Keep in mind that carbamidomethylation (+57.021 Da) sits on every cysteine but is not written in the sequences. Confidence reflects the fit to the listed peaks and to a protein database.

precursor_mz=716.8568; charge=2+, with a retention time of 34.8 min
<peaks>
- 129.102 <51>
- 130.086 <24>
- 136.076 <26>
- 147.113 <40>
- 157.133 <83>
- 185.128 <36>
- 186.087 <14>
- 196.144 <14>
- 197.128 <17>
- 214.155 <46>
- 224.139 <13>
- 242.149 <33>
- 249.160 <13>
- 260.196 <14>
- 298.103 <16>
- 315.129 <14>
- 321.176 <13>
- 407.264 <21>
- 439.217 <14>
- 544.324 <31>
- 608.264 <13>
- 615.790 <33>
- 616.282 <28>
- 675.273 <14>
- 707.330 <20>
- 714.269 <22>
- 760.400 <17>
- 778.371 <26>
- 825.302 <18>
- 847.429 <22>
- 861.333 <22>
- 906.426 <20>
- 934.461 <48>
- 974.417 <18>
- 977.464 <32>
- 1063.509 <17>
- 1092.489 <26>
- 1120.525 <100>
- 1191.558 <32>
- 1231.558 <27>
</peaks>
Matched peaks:
ion	m/z
y1 +K	147.113
y2 +L	260.196
y3 +F	407.264
y4 +H	544.324
y6 +SE	760.400
y7 +S	847.429
y8 +S	934.461
y9 +E	1063.509
y10 +G	1120.525
b2 +AL	185.128
y1-H2O	129.102
y1-NH3	130.086
y11-NH3	1231.558
y11-H2O++	615.790
y11-NH3++	616.282
a2	157.133
internal QG	186.087
internal LQ-CO	214.155
internal LQ	242.149
internal QGE	315.129
Potential peptides:
#1 ALQGESSSEHFLK (0.99)
Modifications: none
Theoretical neutral mass: 1431.6994 Da
Error: -0.3 ppm
Bonds covered: 10 of 12
Protein: ADP-ribosylhydrolase ARH3 (ADPRS, Q9NX46)
Residues: 201-213
Order taken from the database: A1-L2, S8-E9

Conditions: Source organism: Homo sapiens. Sample conditions: clinical group: histologically normal; time: adult; material: B cells; extract: basic reversed-phase peptide fractionation; method: basic reversed-phase fractionation, LTQ Orbitrap Elite; fraction: 03. Fragmentation was done with HCD.